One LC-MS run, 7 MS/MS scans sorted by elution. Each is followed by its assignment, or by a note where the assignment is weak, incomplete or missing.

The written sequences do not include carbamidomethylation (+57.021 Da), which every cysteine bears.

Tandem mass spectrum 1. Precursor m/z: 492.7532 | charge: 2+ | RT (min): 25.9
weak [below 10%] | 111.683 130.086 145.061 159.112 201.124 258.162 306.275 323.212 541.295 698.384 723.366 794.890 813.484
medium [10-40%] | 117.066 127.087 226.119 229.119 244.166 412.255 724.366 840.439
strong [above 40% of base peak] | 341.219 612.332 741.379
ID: GSVEAEAPPK [very strong]
Peak labels: 117.066 [a2], 130.086 [y1-17], 145.061 [b2], 201.124 [internal-VE-28], 226.119 [b3-18], 229.119 [internal-VE], 244.166 [y2], 341.219 [y3], 412.255 [y4], 541.295 [y5], 612.332 [y6], 723.366 [y7-18], 741.379 [y7], 840.439 [y8]

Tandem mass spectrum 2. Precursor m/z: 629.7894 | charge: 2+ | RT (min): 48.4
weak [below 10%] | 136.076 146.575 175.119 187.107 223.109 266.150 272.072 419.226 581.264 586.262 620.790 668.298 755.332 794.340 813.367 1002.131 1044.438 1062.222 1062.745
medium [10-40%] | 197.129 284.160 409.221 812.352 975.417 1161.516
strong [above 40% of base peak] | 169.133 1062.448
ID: PVSYGSSGDFSR [very strong]
Peak labels: 136.076 [imm Y], 169.133 [a2], 175.119 [y1], 187.107 [internal-VS], 197.129 [b2], 266.150 [b3-18], 284.160 [b3], 409.221 [y3], 581.264 [y5], 668.298 [y6], 755.332 [y7], 794.340 [y8-18], 812.352 [y8], 975.417 [y9], 1044.438 [y10-18], 1062.448 [y10], 1161.516 [y11]

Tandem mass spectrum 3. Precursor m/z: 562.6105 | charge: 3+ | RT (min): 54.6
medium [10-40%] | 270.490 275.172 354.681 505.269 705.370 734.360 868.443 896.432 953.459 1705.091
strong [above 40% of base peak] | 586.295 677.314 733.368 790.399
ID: TRAEQFYLGDETGAK [strong]
Peak labels: 275.172 [y3], 505.269 [y5], 586.295 [b5], 677.314 [y7], 705.370 [a6], 733.368 [b6], 790.399 [y8], 896.432 [b7], 953.459 [y9]

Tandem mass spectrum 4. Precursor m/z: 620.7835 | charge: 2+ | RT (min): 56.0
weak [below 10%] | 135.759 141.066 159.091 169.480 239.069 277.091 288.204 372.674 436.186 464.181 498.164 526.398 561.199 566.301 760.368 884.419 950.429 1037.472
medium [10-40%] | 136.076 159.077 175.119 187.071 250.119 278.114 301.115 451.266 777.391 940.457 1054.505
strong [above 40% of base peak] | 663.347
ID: GENYNPDYLR [very strong]
Peak labels: 136.076 [imm Y], 159.077 [a2], 175.119 [y1], 187.071 [b2], 250.119 [internal-NY-28], 278.114 [internal-NY], 288.204 [y2], 301.115 [b3], 436.186 [a4], 451.266 [y3], 464.181 [b4], 561.199 [b5-17], 566.301 [y4], 663.347 [y5], 760.368 [y6-17], 777.391 [y6], 940.457 [y7], 1037.472 [y8-17], 1054.505 [y8]

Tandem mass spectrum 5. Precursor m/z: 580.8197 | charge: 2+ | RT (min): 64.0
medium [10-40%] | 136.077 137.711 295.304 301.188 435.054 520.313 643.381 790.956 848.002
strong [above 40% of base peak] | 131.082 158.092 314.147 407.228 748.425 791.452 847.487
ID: NAQVVELPYK [strong]
Peak labels: 136.077 [imm Y], 158.092 [a2], 314.147 [b3], 407.228 [y3], 520.313 [y4], 748.425 [y6], 847.487 [y7]

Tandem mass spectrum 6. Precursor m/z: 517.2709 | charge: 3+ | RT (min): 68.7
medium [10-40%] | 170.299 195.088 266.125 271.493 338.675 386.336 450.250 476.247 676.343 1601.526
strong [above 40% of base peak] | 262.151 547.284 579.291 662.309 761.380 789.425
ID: GHALAEPLVDAVDSR [very strong]
Peak labels: 195.088 [b2], 262.151 [y2], 266.125 [b3], 338.675 [b7^2+], 450.250 [b5], 476.247 [y4], 547.284 [y5], 579.291 [b6], 662.309 [y6], 676.343 [b7], 761.380 [y7], 789.425 [b8]

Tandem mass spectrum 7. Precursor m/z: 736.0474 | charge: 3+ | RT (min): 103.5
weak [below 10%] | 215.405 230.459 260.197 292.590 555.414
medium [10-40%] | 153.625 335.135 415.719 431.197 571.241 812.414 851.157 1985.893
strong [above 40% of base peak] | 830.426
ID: NGYVLISLTSNDVPGTAEDLK [weak]
Peak labels: 260.197 [y2], 335.135 [b3], 415.719 [y8^2+], 812.414 [y8-18], 830.426 [y8]

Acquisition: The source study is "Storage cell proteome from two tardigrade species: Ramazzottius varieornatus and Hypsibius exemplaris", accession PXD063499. The study covers Ramazzottius varieornatus and Hypsibius exemplaris. Conditions of this sample: material: storage cells; treatment: starved 48 h. The peptides come from proteins digested with trypsin. Setup: Orbitrap Exploris 480, HCD.